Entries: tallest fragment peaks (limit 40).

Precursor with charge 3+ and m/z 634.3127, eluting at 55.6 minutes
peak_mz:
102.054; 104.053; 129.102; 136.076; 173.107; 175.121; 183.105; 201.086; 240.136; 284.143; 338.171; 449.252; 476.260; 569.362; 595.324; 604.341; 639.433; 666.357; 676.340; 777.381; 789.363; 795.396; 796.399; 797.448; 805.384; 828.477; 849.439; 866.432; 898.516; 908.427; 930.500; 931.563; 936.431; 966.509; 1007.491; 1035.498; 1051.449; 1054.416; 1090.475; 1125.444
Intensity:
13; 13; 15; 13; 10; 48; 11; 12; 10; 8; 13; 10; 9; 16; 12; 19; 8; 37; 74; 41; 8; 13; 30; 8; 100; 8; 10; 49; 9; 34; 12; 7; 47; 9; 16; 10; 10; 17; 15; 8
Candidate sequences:
#1 LQRYDEMVAEAEKYR: confident
Mass error: +0.7 ppm
Source protein: Energy-dependent translational throttle protein EttA (ettA, Q8NMW0)
Location: 288-302
Species: Corynebacterium glutamicum
Identified fragments: E immonium (102.054), M immonium (104.053), Y immonium (136.076), y1+ (175.121), int. AE (201.086), y3-NH3+ (449.252), y4+ (595.324), y5+ (666.357), b5+ (676.340), y6-H2O+ (777.381), y6+ (795.396), b6+ (805.384), y7+ (866.432), a7+ (908.427), b7+ (936.431), b8+ (1035.498)

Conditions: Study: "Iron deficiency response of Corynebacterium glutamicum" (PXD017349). The specimen is from Corynebacterium glutamicum ATCC 13032. Sample details: strain: ATCC 13032; genotype: wild type; material: cells; medium: glucose minimal medium; time: late exponential phase; treatment: regular iron; dose: 36 µM iron. The proteins had been digested by trypsin. Spectra from TripleTOF 6600.